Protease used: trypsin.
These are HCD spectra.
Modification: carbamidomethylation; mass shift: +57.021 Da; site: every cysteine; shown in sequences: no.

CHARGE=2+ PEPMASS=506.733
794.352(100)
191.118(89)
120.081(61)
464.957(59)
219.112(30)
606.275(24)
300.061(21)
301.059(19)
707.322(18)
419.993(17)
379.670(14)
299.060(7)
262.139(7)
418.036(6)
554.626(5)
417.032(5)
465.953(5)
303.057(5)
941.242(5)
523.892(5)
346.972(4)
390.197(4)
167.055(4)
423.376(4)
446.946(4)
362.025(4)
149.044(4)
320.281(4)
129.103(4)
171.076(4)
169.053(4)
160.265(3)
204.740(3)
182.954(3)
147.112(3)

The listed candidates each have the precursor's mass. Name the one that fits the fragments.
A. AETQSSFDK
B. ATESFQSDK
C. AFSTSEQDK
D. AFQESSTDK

Option C. Count the b and y ions that match: 2 for A, 2 for B, 7 for C and 4 for D.

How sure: 99%
Labelled peaks: 120.081 -> imm. F, 129.103 -> y1-H2O, 147.112 -> y1, 191.118 -> a2, 219.112 -> b2, 262.139 -> y2, 390.197 -> y3, 606.275 -> y5, 707.322 -> y6, 794.352 -> y7